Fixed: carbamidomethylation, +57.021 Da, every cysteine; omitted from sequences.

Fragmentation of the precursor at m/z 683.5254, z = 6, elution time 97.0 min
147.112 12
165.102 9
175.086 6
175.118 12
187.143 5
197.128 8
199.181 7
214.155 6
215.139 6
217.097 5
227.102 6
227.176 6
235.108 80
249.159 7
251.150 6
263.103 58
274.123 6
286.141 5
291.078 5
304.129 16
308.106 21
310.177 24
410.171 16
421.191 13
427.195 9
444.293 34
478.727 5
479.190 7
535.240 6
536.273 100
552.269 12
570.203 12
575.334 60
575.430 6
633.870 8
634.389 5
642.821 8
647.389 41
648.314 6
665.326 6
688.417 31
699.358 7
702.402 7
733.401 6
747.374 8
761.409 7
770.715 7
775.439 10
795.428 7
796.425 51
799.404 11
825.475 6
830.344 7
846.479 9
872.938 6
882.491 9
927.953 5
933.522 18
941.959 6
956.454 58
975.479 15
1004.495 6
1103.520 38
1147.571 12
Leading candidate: VFRNETLDATHLAEFHQIEGVVADHGLTLGHLMGVLR
Match confidence: 0.90
PTMs: none; Formula: C182H287N53O53S; Calculated mass: 4095.1113 Da; Intensity explained: 24%; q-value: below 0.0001; Organism: Bos taurus; Precursor neutral mass: 4095.109 Da; Order not shown by the fragments: V1-T6, L7-D8, A9-T10, A13-E14, H16-V22, A23-D24, G26-L29, G34-L36
Peak assignments:
147.112 12 ?
165.102 9 ?
175.086 6 ?
175.118 12 y1
187.143 5 ?
197.128 8 ?
199.181 7 ?
214.155 6 ?
215.139 6 ?
217.097 5 ?
227.102 6 ?
227.176 6 ?
235.108 80 ?
249.159 7 ?
251.150 6 ?
263.103 58 ?
274.123 6 ?
286.141 5 int(EGV)
291.078 5 ?
304.129 16 ?
308.106 21 ?
310.177 24 ?
410.171 16 ?
421.191 13 ?
427.195 9 ?
444.293 34 y4
478.727 5 ?
479.190 7 ?
535.240 6 ?
536.273 100 ?
552.269 12 ?
570.203 12 ?
575.334 60 y5
575.430 6 ?
633.870 8 y12++
634.389 5 ?
642.821 8 b11++
647.389 41 ?
648.314 6 ?
665.326 6 ?
688.417 31 y6
699.358 7 b12++
702.402 7 y13++
733.401 6 ?
747.374 8 b6
761.409 7 ?
770.715 7 ?
775.439 10 ?
795.428 7 y15++
796.425 51 ?
799.404 11 b14++
825.475 6 y7
830.344 7 ?
846.479 9 ?
872.938 6 b15++
882.491 9 y8
927.953 5 ?
933.522 18 ?
941.959 6 ?
956.454 58 ?
975.479 15 b8
1004.495 6 ?
1103.520 38 ?
1147.571 12 b10
Likely interfering peptide: DFFCLFPEYK (2+, m/z 683.31): y1 147.112, b2 263.103, y2 310.177, b3 410.171, y4 536.273, b4 570.203, y6 796.425, y7 956.454, y8 1103.520

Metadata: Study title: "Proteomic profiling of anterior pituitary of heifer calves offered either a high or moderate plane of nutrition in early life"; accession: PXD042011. The sample material stems from Bos taurus. Peptides were produced with trypsin as the protease. Spectra were acquired by HCD fragmentation; the instrument was Q Exactive HF.